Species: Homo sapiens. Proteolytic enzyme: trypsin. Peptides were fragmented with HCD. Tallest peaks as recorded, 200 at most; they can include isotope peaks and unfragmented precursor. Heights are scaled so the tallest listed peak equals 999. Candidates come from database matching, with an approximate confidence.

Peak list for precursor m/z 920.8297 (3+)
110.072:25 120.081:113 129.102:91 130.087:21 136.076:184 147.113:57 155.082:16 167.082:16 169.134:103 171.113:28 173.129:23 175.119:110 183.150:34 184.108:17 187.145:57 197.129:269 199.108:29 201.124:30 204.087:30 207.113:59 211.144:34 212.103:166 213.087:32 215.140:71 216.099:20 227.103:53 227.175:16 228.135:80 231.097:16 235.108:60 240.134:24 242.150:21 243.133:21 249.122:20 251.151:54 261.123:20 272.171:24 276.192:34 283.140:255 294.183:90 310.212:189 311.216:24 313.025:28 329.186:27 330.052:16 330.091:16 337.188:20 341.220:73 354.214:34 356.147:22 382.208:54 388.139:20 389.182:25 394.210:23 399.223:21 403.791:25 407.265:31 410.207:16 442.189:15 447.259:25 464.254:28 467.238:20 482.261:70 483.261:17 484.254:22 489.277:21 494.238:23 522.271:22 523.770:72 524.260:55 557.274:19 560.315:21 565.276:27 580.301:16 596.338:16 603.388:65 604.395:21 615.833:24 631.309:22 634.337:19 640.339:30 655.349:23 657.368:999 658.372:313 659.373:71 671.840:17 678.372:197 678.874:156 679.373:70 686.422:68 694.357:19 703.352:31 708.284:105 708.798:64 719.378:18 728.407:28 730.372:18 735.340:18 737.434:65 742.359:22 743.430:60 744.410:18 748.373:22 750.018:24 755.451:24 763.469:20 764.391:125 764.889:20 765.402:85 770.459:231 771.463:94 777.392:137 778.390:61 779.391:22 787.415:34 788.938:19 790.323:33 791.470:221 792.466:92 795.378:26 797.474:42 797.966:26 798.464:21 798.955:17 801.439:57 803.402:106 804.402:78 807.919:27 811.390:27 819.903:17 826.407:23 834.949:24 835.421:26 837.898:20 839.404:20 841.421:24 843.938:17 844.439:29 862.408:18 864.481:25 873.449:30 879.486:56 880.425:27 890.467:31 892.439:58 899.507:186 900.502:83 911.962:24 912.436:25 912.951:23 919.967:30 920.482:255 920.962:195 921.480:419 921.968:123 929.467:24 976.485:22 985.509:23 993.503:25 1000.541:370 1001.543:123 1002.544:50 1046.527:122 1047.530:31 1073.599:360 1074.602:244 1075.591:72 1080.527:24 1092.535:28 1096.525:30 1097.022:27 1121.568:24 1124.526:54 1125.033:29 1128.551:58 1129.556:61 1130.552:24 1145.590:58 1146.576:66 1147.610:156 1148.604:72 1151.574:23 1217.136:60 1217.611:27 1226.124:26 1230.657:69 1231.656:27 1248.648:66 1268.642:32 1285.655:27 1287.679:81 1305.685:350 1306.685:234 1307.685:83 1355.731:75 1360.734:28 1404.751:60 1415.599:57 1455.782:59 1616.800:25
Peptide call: PVIPPVSTPGQPNAVGTFTEIPASNIR as its M+1 isotope, probability 90%
Elemental formula: C124H199N33O38
Theoretical neutral mass: 2758.4654 Da
Taxon: Homo sapiens
Assignments: 120.08 [F immonium], 155.08 [internal PG], 169.13 [a2+], 171.11 [internal AV], 175.12 [y1+], 183.15 [internal IP-CO], 184.11 [internal PN-CO], 197.13 [b2+], 199.11 [internal TP], 211.14 [internal IP], 212.10 [internal PN], 213.09 [internal TE-H2O], 215.14 [internal EI-CO], 228.14 [internal NI], 231.10 [internal TE], 243.13 [internal EI], 249.12 [internal TF], 283.14 [internal PGQ], 294.18 [internal PPV], 310.21 [b3+], 311.22 [b3+ M+1], 329.19 [y6++], 382.21 [internal PNAV], 407.27 [b4+], 482.26 [internal PPVST], 483.26 [internal PPVST M+1], 489.28 [y4+], 494.24 [internal PGQPN], 560.32 [y5+], 565.28 [internal PGQPNA], 603.39 [b6+], 604.40 [b6+ M+1], 615.83 [y11-H2O++], 640.34 [y6-NH3+], 657.37 [y6+], 658.37 [y6+ M+1], 659.37 [y6+ M+2], 694.36 [y13-NH3++], 763.47 [a8+], 770.46 [y7+], 771.46 [y7+ M+1], 791.47 [b8+], 792.47 [b8+ M+1], 834.95 [y16-H2O++], 835.42 [y16-NH3++], 843.94 [y16++], 844.44 [y16++ M+1], 1000.54 [y9+], 1001.54 [y9+ M+1], 1002.54 [y9+ M+2], 1073.60 [b11+], 1074.60 [b11+ M+1], 1147.61 [y10+], 1148.60 [y10+ M+1], 1217.14 [y24-NH3++], 1230.66 [y11-H2O+], 1231.66 [y11-H2O+ M+1], 1248.65 [y11+], 1287.68 [y12-H2O+], 1305.69 [y12+], 1306.69 [y12+ M+1], 1307.69 [y12+ M+2], 1355.73 [b14+], 1404.75 [y13+]